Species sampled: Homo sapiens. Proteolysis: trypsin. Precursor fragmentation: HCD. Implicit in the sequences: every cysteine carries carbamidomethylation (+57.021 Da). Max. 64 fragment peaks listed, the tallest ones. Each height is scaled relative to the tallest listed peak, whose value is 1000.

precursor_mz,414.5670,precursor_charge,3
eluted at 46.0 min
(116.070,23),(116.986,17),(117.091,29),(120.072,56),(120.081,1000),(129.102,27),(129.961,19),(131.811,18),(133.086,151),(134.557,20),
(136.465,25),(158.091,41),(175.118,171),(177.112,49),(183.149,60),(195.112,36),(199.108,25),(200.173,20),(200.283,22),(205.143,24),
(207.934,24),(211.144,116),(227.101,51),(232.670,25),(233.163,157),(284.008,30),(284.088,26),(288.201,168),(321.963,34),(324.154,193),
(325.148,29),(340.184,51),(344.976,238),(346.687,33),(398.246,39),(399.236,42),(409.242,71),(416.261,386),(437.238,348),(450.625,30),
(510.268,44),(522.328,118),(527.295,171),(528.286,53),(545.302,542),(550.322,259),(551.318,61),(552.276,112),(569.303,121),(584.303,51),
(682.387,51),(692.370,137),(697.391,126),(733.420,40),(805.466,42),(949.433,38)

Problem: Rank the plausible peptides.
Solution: LPPELFEQLR (very high)

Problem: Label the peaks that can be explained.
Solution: [(120.081, "Imm-F"), (158.091, "y1-17"), (175.118, "y1"), (183.149, "a2"), (195.112, "int(PP)"), (199.108, "int(PE-28)"), (211.144, "b2"), (227.101, "int(PE)"), (288.201, "y2"), (324.154, "int(PPE)"), (340.184, "int(PEL)"), (346.687, "y5(2+)"), (399.236, "y3-17"), (409.242, "a4"), (416.261, "y3"), (437.238, "b4"), (522.328, "a5"), (527.295, "y4-18"), (545.302, "y4"), (550.322, "b5"), (584.303, "int(PPELF)"), (692.370, "y5"), (697.391, "b6")]